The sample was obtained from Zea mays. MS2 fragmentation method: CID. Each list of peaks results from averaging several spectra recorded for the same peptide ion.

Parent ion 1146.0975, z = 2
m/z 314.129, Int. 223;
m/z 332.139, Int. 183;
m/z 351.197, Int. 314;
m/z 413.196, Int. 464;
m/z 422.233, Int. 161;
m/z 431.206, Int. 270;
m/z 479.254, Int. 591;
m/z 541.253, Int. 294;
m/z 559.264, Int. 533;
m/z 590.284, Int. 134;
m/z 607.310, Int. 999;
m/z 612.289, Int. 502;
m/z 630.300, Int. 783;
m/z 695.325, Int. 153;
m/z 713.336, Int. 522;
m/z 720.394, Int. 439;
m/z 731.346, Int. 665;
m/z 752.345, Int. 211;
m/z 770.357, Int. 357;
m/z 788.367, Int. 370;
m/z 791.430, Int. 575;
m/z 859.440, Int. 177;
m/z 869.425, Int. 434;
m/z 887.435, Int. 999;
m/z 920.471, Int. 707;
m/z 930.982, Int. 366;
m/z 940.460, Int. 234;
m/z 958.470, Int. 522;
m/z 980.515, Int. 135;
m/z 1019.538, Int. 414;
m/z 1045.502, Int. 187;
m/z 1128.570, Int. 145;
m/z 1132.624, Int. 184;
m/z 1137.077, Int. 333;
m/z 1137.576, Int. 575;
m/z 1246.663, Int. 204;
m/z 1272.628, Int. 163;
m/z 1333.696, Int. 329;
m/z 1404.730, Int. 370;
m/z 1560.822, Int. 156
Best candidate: ETTVQATGVASNLVEAIQGAGFK (almost certain, 99%)
Formula: C99H163N27O35 | Theoretical neutral mass: 2290.1805 Da | Order not fixed by the main ion series: E1-T3, G21-K23
Peaks accounted for:
607.310 → y6+
887.435 → b9+
630.300 → b6+
920.471 → y9+
731.346 → b7+
479.254 → y5+
791.430 → y8+
1137.576 → precursor-NH3++
559.264 → b5+
713.336 → b7-H2O+
958.470 → b10+
612.289 → b6-H2O+
413.196 → b4-H2O+
720.394 → y7+
869.425 → b9-H2O+
1019.538 → y10+
788.367 → b8+
1404.730 → y14+
930.982 → y19++
770.357 → b8-H2O+
1137.077 → precursor-H2O++
1333.696 → y13+
351.197 → y3+
541.253 → b5-H2O+
431.206 → b4+
940.460 → b10-H2O+
314.129 → b3-H2O+
1246.663 → y12+
1045.502 → b11+
1132.624 → y11+
332.139 → b3+
859.440 → a9+
1272.628 → b13+
422.233 → y4+
1560.822 → y16+
980.515 → y20++
590.284 → y6-NH3+